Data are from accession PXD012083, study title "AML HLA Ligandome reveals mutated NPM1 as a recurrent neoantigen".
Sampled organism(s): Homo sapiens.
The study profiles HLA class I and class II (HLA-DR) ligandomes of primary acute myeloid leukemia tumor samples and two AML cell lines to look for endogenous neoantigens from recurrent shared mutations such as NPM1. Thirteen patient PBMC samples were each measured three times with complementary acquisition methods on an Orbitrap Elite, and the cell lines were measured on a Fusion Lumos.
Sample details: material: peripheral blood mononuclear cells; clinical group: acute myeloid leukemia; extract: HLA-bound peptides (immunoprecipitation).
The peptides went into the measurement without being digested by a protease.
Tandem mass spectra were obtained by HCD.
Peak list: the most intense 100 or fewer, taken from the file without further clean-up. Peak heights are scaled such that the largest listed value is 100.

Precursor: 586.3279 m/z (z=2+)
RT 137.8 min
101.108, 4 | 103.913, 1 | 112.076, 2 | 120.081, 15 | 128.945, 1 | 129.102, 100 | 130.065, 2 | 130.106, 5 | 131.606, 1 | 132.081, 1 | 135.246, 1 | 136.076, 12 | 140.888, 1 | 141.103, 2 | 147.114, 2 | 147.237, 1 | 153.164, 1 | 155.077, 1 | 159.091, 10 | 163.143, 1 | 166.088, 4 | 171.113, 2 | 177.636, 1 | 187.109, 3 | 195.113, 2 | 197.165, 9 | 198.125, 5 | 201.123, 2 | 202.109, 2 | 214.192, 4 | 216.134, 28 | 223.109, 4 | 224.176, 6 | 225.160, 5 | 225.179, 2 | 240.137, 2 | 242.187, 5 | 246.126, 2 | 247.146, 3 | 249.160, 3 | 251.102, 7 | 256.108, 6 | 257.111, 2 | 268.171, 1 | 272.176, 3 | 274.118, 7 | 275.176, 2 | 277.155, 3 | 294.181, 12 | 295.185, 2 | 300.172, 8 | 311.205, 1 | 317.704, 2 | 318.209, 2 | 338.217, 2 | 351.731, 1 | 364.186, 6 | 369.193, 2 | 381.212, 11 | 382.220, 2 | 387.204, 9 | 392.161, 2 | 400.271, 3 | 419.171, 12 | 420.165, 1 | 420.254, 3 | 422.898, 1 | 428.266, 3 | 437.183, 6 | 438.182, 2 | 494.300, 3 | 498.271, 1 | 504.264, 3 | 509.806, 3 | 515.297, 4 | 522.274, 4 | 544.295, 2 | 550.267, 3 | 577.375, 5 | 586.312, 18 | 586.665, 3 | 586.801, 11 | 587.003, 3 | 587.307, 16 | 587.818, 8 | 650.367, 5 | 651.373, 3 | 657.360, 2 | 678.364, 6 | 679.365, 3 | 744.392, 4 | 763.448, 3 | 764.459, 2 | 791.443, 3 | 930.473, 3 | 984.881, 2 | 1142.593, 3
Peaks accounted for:
y1: 166.088
y2: 294.181
y3: 381.212
y4: 494.300
y5: 657.360
y6: 744.392
y7: 930.473
y8^2+: 522.274
b2: 242.187
b3: 428.266
b4: 515.297
b5: 678.364
b6: 791.443
y2-17: 277.155
y3-17: 364.186
b2-18: 224.176
b2-17: 225.160
b4-17: 498.271
a1: 101.108
a2: 214.192
a3: 400.271
a5: 650.367
a6: 763.448
int(LWS-18): 369.193
int(LWS): 387.204
int(WSY-18): 419.171
int(WSY): 437.183
int(LWSY): 550.267
immonium F: 120.081
immonium Y: 136.076
immonium W: 159.091
b2-18 isotope: 225.179
y2 isotope: 295.185
int(WSY) isotope: 438.182
a5 isotope: 651.373
b5 isotope: 679.365
Best candidate: KLWSYISKF
Chance of being right: 99%
Other candidates: -
Mods: none | Matched intensity: 36% | Precursor neutral mass: 1170.641 Da | Residues the ladder does not order: none